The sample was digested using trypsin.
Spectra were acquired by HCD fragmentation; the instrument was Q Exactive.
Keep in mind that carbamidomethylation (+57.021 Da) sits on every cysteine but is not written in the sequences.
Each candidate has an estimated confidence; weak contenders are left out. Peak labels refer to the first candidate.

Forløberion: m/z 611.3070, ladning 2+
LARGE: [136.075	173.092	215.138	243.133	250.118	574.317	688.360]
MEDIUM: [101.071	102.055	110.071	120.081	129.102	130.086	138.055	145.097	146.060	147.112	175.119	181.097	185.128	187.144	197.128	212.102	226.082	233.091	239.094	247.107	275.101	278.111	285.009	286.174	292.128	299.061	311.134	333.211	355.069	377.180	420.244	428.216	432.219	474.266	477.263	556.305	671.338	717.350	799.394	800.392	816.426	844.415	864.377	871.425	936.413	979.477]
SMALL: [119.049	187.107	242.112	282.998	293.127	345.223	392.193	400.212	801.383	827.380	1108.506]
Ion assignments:
y1	147.112
y3	333.211
y4	420.244
y5	477.263
y6	574.317
y7	688.360
y9	979.477
b2	243.133
y1-H2O	129.102
y1-NH3	130.086
y6-H2O	556.305
y7-NH3	671.338
y8-NH3	799.394
a2	215.138
SV internal	187.107
NP internal	212.102
PGS internal	242.112
YQ internal	292.128
immonium Q	101.071
immonium E	102.055
immonium Y	136.075
Hits:
#1 LEYQNPGSSVK [0.99]
PTMs: none
Elemental formula: C53H84N14O19
Monoisotopic mass: 1220.6037 Da
Explained intensity: 56%
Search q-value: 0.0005
Order not shown by the fragments: L1-E2, Y3-Q4, S9-V10